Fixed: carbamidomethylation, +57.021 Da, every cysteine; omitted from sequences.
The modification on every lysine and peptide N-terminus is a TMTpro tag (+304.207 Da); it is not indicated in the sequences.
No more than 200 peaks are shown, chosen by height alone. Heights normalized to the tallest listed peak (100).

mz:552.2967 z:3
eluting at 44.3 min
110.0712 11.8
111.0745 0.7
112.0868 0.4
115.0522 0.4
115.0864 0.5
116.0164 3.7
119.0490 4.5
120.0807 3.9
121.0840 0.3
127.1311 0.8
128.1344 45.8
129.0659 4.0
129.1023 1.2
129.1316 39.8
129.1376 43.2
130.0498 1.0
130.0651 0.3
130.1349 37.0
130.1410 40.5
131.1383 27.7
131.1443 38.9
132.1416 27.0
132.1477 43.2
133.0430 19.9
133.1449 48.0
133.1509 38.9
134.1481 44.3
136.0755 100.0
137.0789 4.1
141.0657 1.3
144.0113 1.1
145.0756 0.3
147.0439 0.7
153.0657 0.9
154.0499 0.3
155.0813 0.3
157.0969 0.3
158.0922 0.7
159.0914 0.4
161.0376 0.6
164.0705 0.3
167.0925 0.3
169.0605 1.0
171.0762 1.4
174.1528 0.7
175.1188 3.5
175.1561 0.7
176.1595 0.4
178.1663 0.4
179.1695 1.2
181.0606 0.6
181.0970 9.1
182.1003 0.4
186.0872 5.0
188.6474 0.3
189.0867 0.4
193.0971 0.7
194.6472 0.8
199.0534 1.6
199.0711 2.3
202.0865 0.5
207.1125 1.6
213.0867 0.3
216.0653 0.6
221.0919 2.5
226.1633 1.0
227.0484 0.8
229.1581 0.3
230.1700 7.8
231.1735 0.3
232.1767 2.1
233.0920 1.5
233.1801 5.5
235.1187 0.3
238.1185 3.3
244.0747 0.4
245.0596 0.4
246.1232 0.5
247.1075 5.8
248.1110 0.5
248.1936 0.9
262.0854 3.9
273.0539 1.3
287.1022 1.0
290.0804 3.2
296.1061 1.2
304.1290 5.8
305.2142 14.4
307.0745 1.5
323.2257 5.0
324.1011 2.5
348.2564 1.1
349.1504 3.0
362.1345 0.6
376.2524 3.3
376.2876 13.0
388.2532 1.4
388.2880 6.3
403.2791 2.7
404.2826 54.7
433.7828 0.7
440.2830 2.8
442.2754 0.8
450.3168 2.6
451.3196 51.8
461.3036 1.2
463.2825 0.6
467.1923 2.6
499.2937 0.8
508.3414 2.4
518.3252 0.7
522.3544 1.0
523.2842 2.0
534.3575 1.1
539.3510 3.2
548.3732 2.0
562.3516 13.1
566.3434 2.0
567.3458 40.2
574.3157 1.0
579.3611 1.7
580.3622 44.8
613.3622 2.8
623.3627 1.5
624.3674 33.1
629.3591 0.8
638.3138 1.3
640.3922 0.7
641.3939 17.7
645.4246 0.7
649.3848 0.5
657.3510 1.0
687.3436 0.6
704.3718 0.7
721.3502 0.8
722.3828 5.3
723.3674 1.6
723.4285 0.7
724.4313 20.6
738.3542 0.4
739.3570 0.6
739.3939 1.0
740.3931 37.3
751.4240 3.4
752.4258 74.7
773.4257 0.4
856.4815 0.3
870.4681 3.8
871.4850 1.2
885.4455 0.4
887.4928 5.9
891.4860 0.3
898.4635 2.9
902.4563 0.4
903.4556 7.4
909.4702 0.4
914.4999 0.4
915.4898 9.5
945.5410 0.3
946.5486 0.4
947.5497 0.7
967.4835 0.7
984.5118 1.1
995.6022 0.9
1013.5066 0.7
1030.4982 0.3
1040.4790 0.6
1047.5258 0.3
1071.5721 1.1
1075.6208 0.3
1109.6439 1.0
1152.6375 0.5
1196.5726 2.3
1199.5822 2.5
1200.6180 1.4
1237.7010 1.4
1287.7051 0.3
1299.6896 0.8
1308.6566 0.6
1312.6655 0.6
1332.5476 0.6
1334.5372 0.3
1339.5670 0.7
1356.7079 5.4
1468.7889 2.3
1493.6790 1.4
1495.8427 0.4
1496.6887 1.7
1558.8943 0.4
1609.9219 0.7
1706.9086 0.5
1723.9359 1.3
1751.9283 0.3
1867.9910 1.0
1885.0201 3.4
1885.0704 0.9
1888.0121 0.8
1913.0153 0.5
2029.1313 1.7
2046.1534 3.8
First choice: VYGQYCEK - 99%
Molecular formula: C62[13C]14H117N13[15N]4O21S | Calculated mass: 1653.8682 Da | Explained intensity: 81% | Protein: Integrin beta (Itgb8, A0ABK0L719) | Protein positions: 540-547 | Measured neutral mass: 1653.868 Da | Order taken from the database: none
Matched peaks: 451.3196 [y1]; 226.1633 [y1^2]; 580.3622 [y2]; 740.3931 [y3]; 903.4556 [y4]; 404.2826 [b1]; 567.3458 [b2]; 624.3674 [b3]; 752.4258 [b4]; 915.4898 [b5]; 562.3516 [y2-H2O]; 722.3828 [y3-H2O]; 723.3674 [y3-NH3]; 885.4455 [y4-H2O]; 1013.5066 [y5-H2O]; 898.4635 [b5-NH3]; 376.2876 [a1]; 539.3510 [a2]; 724.4313 [a4]; 887.4928 [a5]; 158.0922 [GQ-CO internal]; 186.0872 [GQ internal]; 193.0971 [YG-CO internal]; 221.0919 [YG internal]; 262.0854 [CE-CO internal]; 290.0804 [CE internal]; 296.1061 [YC-CO internal]; 324.1011 [YC internal]; 349.1504 [YGQ internal]; 133.0430 [immonium C(cam)]; 136.0755 [immonium Y]; 305.2142 [cleaved tag]; 127.1311 [reporter]; 128.1344 [reporter]; 129.1316 [reporter]; 129.1376 [reporter]; 130.1349 [reporter]; 130.1410 [reporter]; 131.1383 [reporter]; 131.1443 [reporter]; 132.1416 [reporter]; 132.1477 [reporter]; 133.1449 [reporter]; 133.1509 [reporter]; 134.1481 [reporter]; 137.0789 [immonium Y iso1]

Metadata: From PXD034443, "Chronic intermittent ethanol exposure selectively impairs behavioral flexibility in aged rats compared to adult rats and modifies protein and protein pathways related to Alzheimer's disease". Sample species: Rattus norvegicus. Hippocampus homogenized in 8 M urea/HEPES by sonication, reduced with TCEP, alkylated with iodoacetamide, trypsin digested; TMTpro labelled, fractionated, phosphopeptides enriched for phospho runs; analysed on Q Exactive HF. The sample: material: hippocampus; time: aged (70 weeks old at start); tmt mix: ethanol gavage and water gavage rats; fraction: 17. Peptides were produced with trypsin as the protease. The mass spectrometer was Q Exactive HF.